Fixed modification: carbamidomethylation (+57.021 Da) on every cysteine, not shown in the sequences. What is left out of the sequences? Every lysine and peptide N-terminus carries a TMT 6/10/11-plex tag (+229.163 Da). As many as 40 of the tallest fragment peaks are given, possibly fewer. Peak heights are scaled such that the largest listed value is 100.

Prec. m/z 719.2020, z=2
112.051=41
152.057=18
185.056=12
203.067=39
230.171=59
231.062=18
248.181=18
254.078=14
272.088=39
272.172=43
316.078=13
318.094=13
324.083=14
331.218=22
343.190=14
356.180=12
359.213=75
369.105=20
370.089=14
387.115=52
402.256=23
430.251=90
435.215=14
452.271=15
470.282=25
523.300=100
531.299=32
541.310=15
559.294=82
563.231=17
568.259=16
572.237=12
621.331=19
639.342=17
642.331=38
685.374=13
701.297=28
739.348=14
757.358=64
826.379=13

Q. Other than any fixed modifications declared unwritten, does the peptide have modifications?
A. Yes, it bears phosphorylation on T4, phosphorylation on S6 and phosphorylation on S8.

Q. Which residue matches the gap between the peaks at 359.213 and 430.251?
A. The two peaks differ by 71.038; this matches alanine (A), residue mass 71.037.

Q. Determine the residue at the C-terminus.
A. Aspartate, written D.

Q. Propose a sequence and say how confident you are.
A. EAET(ph)DS(ph)DS(ph)D, probability 99%

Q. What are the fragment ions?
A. 359.213 b_1, 430.251 b_2, 559.294 b_3, 203.067 y_2-H3PO4, 318.094 y_3-H3PO4, 642.331 b_4-H3PO4, 757.358 b_5-H3PO4, 331.218 a_1, 402.256 a_2, 531.299 a_3, 230.171 whole tag

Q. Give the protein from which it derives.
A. U5 small nuclear ribonucleoprotein 200 kDa helicase (Snrnp200, Q6P4T2), residues 2128 to 2136.

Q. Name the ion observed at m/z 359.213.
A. The m/z 359.213 peak is b_1, meaning the first residue (E), charge 1+.

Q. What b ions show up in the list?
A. b1, b2 and b3.